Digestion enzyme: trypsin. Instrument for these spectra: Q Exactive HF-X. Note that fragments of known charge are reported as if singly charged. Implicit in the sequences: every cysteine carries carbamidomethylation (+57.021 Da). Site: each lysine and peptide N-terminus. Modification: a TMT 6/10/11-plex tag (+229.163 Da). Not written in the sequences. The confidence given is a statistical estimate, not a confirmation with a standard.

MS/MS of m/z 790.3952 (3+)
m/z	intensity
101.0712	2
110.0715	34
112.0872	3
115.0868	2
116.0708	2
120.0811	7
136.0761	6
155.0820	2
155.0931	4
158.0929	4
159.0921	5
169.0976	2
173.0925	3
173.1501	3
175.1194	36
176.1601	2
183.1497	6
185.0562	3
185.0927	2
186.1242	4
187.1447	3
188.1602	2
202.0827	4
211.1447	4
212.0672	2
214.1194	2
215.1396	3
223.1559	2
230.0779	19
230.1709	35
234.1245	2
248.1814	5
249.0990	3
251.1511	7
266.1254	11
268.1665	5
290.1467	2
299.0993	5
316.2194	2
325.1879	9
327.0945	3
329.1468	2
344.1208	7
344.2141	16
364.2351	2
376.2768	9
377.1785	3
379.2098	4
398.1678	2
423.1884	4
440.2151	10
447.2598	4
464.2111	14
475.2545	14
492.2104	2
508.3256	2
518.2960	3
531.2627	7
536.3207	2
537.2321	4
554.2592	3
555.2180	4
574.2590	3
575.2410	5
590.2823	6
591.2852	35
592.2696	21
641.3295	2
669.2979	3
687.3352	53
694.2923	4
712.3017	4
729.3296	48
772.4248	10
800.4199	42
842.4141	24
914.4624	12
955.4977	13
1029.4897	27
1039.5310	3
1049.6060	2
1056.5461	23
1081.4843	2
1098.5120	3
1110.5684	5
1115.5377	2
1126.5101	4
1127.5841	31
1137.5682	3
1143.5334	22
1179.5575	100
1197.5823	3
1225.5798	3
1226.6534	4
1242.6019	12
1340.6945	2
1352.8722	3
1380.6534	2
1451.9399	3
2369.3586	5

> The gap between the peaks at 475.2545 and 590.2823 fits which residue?
The step is 115.0278; aspartate (D) has residue mass 115.0269 and matches it.

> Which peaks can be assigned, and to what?
175.12: y1 +R; 290.15: y2 +D; 377.18: y3 +S; 464.21: y4 +S; 592.27: y5 +Q; 729.33: y6 +H; 842.41: y7 +L; 955.50: y8 +L; 1056.55: y9 +T; 1127.58: y10 +A; 1226.65: y11 +V; 1340.69: y12 +N; 344.21: b1 +N; 475.25: b2 +M; 590.28: b3 +D; 687.34: b4 +P; 800.42: b5 +L; 914.46: b6 +N; 1029.49: b7 +D; 1143.53: b8 +N; 1242.60: b9 +V; 158.09: y1-NH3; 574.26: y5-H2O; 575.24: y5-NH3; 712.30: y6-NH3; 1126.51: b8-NH3; 1225.58: b9-NH3; 316.22: a1; 447.26: a2; 772.42: a5; 1115.54: a8; 155.08: int(AT-H2O); 173.09: int(AT); 183.15: int(PL-CO); 186.12: int(NV-CO); 187.14: int(TL-CO); 202.08: int(ND-CO); 211.14: int(PL); 214.12: int(NV); 215.14: int(TL); 223.16: int(LH-CO); 230.08: int(ND); 251.15: int(LH); 266.13: int(HQ); 325.19: int(PLN); 329.15: int(DNV); 344.12: int(NDN); 364.24: int(LLH); 379.21: int(LHQ); 440.22: int(DPLN); 554.26: int(PLNDN); 101.07: immonium Q; 110.07: immonium H; 112.09: immonium R-NH3; 230.17: tag ion

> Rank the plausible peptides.
NMDPLNDNVATLLHQSSDR 99%

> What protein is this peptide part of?
Myosin-10 (MYH10, P35580), residues 595 to 613.

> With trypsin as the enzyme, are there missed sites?
The peptide contains none.

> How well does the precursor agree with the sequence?
Expected m/z 790.3954; deviation -0.3 ppm.

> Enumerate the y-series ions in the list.
y1, y2, y3, y4, y5, y6, y7, y8, y9, y10, y11 and y12.